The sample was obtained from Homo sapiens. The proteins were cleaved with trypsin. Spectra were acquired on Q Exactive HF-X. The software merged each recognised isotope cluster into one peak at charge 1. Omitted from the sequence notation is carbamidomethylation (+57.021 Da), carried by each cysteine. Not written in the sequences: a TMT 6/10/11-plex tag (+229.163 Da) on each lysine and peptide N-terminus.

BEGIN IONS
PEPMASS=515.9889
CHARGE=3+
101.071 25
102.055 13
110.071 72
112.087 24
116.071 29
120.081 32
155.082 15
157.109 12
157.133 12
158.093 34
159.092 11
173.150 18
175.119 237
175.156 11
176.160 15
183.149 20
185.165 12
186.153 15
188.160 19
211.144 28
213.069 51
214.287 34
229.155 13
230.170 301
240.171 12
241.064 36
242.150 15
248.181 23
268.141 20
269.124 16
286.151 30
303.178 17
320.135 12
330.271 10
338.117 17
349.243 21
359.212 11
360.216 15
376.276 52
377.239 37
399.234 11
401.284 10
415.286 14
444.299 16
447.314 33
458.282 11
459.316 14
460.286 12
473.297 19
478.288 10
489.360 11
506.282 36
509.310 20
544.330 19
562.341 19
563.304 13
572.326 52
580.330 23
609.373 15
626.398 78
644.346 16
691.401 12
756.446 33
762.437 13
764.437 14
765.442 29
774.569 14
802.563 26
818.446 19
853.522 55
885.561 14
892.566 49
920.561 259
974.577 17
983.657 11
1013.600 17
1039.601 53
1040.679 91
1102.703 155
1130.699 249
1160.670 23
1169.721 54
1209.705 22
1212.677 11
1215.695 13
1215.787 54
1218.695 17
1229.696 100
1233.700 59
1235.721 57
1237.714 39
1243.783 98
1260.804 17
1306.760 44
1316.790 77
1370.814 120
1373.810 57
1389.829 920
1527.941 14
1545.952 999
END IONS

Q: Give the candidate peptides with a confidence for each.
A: FEGKPLLQR
P(correct): 99%

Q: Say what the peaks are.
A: 101.07 is Imm-Q | 102.06 is Imm-E | 112.09 is Imm-R-NH3 | 120.08 is Imm-F | 157.11 is y1-H2O | 158.09 is y1-NH3 | 175.12 is y1 | 230.17 is intact tag | 286.15 is y2-NH3 | 303.18 is y2 | 349.24 is a1 | 377.24 is b1 | 399.23 is y3-NH3 | 478.29 is a2 | 506.28 is b2 | 509.31 is b5 2+ | 544.33 is int(EGK) | 563.30 is b3 | 609.37 is y5-NH3 | 626.40 is y5 | 892.57 is a4 | 920.56 is b4 | 983.66 is y6 | 1040.68 is y7 | 1102.70 is a6 | 1130.70 is b6 | 1169.72 is y8 | 1215.79 is a7 | 1243.78 is b7 | 1545.95 is p

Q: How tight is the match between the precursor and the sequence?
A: Calculated m/z: 515.9888; error: +0.3 ppm.